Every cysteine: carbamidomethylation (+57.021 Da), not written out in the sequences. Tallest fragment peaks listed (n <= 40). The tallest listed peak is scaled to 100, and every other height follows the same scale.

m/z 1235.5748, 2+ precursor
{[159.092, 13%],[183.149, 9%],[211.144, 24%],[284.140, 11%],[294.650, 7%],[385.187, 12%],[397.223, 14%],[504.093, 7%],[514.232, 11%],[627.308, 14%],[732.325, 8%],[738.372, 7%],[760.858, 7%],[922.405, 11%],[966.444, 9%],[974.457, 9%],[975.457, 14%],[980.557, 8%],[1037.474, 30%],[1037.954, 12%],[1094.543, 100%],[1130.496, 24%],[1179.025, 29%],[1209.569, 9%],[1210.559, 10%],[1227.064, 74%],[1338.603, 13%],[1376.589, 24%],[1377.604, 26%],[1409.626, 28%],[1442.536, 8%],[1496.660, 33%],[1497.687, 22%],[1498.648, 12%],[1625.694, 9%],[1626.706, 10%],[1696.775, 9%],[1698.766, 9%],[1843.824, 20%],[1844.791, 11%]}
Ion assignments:
* 159.092 = imm W
* 183.149 = a2
* 211.144 = b2
* 284.140 = int PW
* 385.187 = int PWT
* 397.223 = b3
* 514.232 = int PWTE
* 627.308 = b5
* 738.372 = y5
* 922.405 = y16²⁺
* 974.457 = b8
* 1037.474 = y18²⁺
* 1094.543 = y9
* 1130.496 = y19²⁺
* 1179.025 = y20²⁺
* 1209.569 = y10
* 1227.064 = precursor-NH3²⁺
* 1338.603 = y11
* 1376.589 = b12
* 1409.626 = y12
* 1496.660 = y13
* 1625.694 = y14
* 1626.706 = y14 M+1
* 1696.775 = y15
* 1843.824 = y16
Potential peptides:
1. LPWTEFAESAEDGPTTRFCQK	confident, 99%
Calculated mass: 2469.1271 Da
Precursor mass error: +3.2 ppm
Share of listed intensity explained: 76%
Bond coverage: 12 of 20

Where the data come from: Taxon: Homo sapiens. Sample details: method: Q Exactive, LC-MS/MS. The peptides come from proteins digested with trypsin. The experiment used HCD for fragmentation.